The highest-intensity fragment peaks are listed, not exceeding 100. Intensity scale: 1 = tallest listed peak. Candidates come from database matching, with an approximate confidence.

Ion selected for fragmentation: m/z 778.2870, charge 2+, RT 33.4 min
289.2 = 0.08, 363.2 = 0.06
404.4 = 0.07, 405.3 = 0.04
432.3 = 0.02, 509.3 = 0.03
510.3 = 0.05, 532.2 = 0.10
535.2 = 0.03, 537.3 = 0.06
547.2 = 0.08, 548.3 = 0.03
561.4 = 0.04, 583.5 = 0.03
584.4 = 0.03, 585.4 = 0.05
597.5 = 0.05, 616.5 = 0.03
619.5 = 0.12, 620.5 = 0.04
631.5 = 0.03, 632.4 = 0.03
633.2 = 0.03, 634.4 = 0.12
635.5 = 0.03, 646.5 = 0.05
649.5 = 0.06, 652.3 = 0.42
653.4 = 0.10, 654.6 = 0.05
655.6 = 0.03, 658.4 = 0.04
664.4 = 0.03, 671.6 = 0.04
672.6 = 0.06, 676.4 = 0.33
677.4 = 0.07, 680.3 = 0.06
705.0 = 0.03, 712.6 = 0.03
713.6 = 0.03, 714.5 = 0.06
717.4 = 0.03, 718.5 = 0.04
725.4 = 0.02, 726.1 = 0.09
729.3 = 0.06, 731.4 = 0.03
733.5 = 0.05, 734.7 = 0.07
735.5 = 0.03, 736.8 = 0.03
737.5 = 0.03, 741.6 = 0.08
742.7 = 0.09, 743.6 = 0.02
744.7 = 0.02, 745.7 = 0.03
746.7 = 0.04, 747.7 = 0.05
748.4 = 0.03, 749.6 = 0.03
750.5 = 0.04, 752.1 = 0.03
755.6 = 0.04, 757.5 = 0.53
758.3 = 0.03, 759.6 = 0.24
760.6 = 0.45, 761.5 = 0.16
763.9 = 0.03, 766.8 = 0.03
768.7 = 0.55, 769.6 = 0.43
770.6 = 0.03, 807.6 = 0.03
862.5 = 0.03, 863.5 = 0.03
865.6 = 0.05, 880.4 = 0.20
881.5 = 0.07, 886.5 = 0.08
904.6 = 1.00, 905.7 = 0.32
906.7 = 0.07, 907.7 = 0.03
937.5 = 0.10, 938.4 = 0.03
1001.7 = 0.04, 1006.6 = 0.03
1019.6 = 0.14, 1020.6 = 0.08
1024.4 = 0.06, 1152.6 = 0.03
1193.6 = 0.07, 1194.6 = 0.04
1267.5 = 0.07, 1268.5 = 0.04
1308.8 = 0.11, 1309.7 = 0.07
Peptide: SC[+57.0215]DC[+71.0371]DPMGSQDGGR
Reliability: 90%
Other candidates: nothing close
Modifications: carbamidomethylation on C2 and propionamide on C4
Formula: C56H90N20O26S3
Share of listed intensity explained: 47%
Backbone bonds with an ion: 10 of 13
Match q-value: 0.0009
Source protein: Laminin subunit beta-2 (LAMB2, P55268)
Protein positions: 409-422
Species: Homo sapiens
Observed mass: 1554.559 Da
Residues whose order the peaks leave open: S1-C2, G12-R14
Peaks accounted for: y3 289.2, y5 532.2, y6 619.5, y7 676.4, y8 807.6, y9 904.6, y10 1019.6, y11 1193.6, y12 1308.8, b3 363.2, b4 537.3, b5 652.3, b7 880.4, b8 937.5, b9 1024.4, b10 1152.6, b11 1267.5, y7-H2O 658.4, y13-H2O++ 726.1, b5-H2O 634.4, b6-H2O 731.4, b7-H2O 862.5, a4 509.3, y6 iso1 620.5, b5-H2O iso1 635.5, b5 iso1 653.4, y7 iso1 677.4, b7 iso1 881.5, y9 iso1 905.7, b8 iso1 938.4, y10 iso1 1020.6, y11 iso1 1194.6, b11 iso1 1268.5, y12 iso1 1309.7

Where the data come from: The sample derives from Homo sapiens. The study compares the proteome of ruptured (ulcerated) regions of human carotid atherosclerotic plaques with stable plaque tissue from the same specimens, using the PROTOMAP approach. Conditions of this sample: material: carotid atherosclerotic plaque tissue; clinical group: carotid atherosclerosis; method: SDS-PAGE in-gel tryptic digest, label-free LC-MS/MS; fraction: gel band 2. The protease used was trypsin. Peptide fragmentation: CID. Fragment tolerance: 0.5 m/z.